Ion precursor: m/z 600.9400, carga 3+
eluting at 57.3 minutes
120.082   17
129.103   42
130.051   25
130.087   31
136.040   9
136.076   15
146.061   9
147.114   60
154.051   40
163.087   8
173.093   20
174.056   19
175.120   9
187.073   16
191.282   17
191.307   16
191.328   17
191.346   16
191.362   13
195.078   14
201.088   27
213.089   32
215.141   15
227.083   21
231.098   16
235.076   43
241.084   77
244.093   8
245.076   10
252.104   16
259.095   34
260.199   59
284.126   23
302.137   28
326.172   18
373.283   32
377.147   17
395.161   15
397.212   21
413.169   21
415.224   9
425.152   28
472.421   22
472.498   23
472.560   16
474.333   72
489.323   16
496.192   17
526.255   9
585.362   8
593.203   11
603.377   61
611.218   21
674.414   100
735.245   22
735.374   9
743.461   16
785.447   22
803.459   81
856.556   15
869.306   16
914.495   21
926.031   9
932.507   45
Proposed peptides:
* SM(ox)W(kyn)ADEEEEAETLLK, probability 0.90
Formula: C75H117N17O32S | Monoisotopic mass: 1799.7771 Da | Error: +11.7 ppm | Explained intensity: 67% | Backbone bonds with an ion: 12 of 14 | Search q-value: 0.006 | Organism: Homo sapiens | Measured neutral mass: 1799.798 Da | Stretches of unproven order: S1-M2
Marked peaks:
ion	m/z
y1	147.11
y2	260.20
y3	373.28
y4	474.33
y5	603.38
y6	674.41
y7	803.46
y8	932.51
b2	235.08
b3	425.15
b4	496.19
b5	611.22
b7	869.31
y1-H2O	129.10
y1-NH3	130.09
y5-H2O	585.36
y7-H2O	785.45
y8-H2O	914.50
b5-H2O	593.20
int(EA-CO)	173.09
int(AD)	187.07
int(EA)	201.09
int(ET-H2O)	213.09
int(TL)	215.14
int(ET)	231.10
int(EE-H2O)	241.08
int(EE)	259.10
int(AET-H2O)	284.13
int(AET)	302.14
int(W(kyn)AD)	377.15
int(AETL)	415.22

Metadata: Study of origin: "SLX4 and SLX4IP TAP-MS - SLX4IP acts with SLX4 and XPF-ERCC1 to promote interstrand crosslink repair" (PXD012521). Organism of origin: Homo sapiens. The proteins were cleaved with trypsin. Data were collected with HCD fragmentation on Q Exactive.